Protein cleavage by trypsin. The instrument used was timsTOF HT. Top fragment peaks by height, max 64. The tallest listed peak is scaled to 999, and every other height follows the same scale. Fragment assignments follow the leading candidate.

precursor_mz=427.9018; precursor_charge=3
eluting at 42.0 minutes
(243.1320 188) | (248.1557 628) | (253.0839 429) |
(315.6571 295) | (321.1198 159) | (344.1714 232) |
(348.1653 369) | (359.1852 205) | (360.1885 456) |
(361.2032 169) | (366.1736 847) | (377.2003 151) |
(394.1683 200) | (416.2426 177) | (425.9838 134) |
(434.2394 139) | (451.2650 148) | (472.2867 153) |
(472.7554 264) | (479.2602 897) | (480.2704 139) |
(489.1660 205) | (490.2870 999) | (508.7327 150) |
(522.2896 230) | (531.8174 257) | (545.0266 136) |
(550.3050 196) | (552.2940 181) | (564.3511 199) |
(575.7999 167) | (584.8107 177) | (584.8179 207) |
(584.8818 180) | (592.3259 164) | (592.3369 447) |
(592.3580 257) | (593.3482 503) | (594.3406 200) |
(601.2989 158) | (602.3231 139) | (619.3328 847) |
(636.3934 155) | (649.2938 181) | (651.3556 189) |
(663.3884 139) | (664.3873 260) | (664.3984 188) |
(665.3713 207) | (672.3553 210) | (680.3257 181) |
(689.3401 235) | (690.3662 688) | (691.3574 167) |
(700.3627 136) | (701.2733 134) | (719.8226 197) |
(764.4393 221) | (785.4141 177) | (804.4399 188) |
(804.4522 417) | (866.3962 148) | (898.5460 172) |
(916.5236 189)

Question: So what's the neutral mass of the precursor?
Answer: 1280.684 Da, calculated as (m/z − 1.00728) × 3.

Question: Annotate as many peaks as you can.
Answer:
mz,ion
248.1557,y2 +TK
377.2003,y3 +E
490.2870,y4 +L
619.3328,y5 +E
690.3662,y6 +A
916.5236,y8 +LL
584.8107,y10++ +DH
366.1736,b3 +LDH
479.2602,b4 +L
592.3369,b5 +L
663.3884,b6 +A
359.1852,y3-H2O
672.3553,y6-H2O
575.7999,y10-H2O++
348.1653,b3-H2O
451.2650,a4
564.3511,a5

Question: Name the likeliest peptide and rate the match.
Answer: LDHLLAELETK
Estimated probability: 0.99